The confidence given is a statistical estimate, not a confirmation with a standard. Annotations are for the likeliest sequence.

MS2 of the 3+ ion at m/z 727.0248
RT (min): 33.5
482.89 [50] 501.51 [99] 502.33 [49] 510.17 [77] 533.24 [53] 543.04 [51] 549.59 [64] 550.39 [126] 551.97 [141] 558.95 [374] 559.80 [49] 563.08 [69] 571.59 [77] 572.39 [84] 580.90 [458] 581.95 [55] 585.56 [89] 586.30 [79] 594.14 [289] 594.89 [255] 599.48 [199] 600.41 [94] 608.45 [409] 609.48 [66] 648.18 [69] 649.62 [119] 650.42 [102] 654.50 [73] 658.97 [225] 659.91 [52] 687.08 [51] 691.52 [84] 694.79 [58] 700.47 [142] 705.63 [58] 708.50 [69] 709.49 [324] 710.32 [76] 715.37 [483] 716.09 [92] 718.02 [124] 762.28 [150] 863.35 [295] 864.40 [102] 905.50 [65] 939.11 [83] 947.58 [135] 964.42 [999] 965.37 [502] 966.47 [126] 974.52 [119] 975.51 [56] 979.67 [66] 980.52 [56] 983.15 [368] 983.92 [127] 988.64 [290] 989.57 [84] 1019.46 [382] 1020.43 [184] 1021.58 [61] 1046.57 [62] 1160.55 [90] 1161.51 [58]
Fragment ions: 533.24 (y5), 648.18 (y6), 762.28 (y7), 863.35 (y8), 964.42 (y9), 482.89 (y9^2), 1160.55 (y11), 580.90 (y11^2), 594.14 (y16^3), 947.58 (y18^2), 983.15 (y19^2), 905.50 (b9), 1019.46 (b10), 510.17 (b10^2), 558.95 (b11^2), 608.45 (b12^2), 658.97 (b13^2), 709.49 (b14^2), 939.11 (b18^2), 988.64 (b19^2), 599.48 (b12-H2O^2), 700.47 (b14-H2O^2), 864.40 (y8 isotope), 965.37 (y9 isotope), 1020.43 (b10 isotope), 1161.51 (y11 isotope)
Match: LTAGGRGEYNPVTTNDTEVGK
Posterior probability: 99%
PTMs: none | Formula: C91H147N27O35 | Error: -1.2 ppm | Residues whose order the peaks leave open: L1-T2, R6-Y9, T17-E18, G20-K21

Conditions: Proteins were digested with trypsin. The fragmentation method was CID, and the measurements were made on LTQ Orbitrap Velos. Fragment masses are of low resolution, good to about 0.5 m/z.